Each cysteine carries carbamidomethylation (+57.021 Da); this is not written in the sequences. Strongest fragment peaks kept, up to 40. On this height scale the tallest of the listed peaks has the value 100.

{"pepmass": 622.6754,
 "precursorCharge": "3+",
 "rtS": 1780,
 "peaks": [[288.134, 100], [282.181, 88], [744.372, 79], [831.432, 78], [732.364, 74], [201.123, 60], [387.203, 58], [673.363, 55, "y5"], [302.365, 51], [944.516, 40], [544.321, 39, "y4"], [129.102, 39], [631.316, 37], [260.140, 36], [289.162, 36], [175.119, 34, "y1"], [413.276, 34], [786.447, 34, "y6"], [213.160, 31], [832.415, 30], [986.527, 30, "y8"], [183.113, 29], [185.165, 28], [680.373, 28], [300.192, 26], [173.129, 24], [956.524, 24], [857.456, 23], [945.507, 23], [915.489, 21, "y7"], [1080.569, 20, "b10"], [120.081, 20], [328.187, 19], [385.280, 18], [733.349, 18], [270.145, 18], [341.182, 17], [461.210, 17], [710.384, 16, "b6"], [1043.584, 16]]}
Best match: LKENPQVAAELEQQIR
Est. probability: 90%
Precursor mass error: +2.0 ppm; Explained intensity: 17%; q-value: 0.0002; Protein match: Protein RecA (recA, Q05358); Position in protein: 309-324; Protein's organism: Legionella pneumophila; Neutral mass: 1865.004 Da; Cleavage: one end was not made by the enzyme; Order taken from the database: L1-Q6, V7-A8, Q13-I15

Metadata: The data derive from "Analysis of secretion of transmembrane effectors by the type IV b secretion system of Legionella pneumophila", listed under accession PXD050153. organism=Legionella pneumophila. Sucrose gradient membrane fractionation into 12 fractions, optional 8 M urea extraction, SDS-PAGE, in-gel trypsin/chymotrypsin digestion; Easy-nLC 1200 reversed phase 57 or 87 min gradient, Q Exactive HF data-dependent HCD. Protease: trypsin. The spectra were recorded with HCD fragmentation.